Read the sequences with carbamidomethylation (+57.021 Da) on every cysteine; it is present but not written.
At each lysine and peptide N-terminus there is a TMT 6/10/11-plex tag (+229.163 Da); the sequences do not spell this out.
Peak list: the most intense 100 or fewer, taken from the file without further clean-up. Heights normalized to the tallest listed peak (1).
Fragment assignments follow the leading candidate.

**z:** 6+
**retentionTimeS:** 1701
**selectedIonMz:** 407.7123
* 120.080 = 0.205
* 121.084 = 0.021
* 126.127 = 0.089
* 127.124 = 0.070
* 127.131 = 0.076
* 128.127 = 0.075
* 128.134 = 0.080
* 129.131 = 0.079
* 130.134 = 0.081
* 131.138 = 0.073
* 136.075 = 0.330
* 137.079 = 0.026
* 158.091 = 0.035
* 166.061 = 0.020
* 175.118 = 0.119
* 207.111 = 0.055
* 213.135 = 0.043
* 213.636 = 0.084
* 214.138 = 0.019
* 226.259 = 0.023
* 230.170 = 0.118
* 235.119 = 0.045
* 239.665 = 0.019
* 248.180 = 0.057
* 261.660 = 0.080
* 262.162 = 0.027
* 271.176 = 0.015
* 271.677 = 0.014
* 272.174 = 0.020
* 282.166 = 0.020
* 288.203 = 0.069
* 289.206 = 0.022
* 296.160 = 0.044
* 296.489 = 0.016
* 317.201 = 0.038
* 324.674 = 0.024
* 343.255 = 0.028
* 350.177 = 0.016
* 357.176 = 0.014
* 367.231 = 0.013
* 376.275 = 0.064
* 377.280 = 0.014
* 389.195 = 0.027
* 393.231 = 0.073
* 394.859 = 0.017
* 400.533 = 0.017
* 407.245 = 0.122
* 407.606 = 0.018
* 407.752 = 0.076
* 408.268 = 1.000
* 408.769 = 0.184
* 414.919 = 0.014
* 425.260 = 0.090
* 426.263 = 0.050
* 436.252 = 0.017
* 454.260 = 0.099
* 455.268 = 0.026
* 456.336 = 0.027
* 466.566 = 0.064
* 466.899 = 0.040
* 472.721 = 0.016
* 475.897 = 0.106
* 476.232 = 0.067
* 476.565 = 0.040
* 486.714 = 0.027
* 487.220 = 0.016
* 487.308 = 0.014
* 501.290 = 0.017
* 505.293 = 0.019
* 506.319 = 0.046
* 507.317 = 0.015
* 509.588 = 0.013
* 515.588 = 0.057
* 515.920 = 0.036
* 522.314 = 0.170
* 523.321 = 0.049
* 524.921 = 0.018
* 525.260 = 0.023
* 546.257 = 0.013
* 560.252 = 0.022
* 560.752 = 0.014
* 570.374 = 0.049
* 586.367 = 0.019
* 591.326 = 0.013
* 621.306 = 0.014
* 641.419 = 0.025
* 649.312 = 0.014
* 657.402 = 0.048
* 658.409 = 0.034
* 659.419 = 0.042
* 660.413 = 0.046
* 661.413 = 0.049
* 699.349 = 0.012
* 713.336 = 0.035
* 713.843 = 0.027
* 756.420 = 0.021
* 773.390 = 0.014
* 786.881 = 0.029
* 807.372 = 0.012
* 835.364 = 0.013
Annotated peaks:
175.118: y1 +R
288.203: y2 +L
425.260: y3 +H
213.135: y3^2
522.314: y4 +P
261.660: y4^2
756.420: y6 +AY
317.201: b1 +S
454.260: b2 +H
591.326: b3 +H
296.160: b3^2
324.674: b4^2 +G
389.195: b5^2 +E
400.533: b8^3 +HER
713.336: b10^2 +PE
475.897: b10^3
786.881: b11^2 +F
524.921: b11^3
158.091: y1-NH3
271.176: y2-NH3
505.293: y4-NH3
436.252: b2-H2O
235.119: int PH
120.080: F immonium
136.075: Y immonium
230.170: whole tag
126.127: reporter
127.124: reporter
127.131: reporter
128.127: reporter
128.134: reporter
129.131: reporter
130.134: reporter
131.138: reporter
121.084: F immonium 13C
137.079: Y immonium 13C
262.162: y4^2 13C
289.206: y2 13C
426.263: y3 13C
476.232: b10^3 13C
476.565: b10^3 13C2
523.321: y4 13C
525.260: b11^3 13C
713.843: b10^2 13C
Possible identities: {"SHHGEHERPEFIAYPHLR": "99%"}
Mods: only the fixed ones | Molecular formula: C107[13C]4H162N33[15N]O29 | Precursor mass error: -2.0 ppm | Backbone bonds with an ion: 13 of 17 | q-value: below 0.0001 | Protein's organism: Homo sapiens | Measured neutral mass: 2440.230 Da | Stretches of unproven order: H6-R8, P9-E10, A13-Y14

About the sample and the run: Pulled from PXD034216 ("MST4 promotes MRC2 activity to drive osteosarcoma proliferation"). This sample is of Homo sapiens origin. Sample details: strain: SaOS-2; material: osteosarcoma cells; tmt mix: MST4 overexpression and empty vector control, three replicates each. Peptides were produced with trypsin as the protease. Instrument used: Orbitrap Fusion. Fragmentation used: HCD.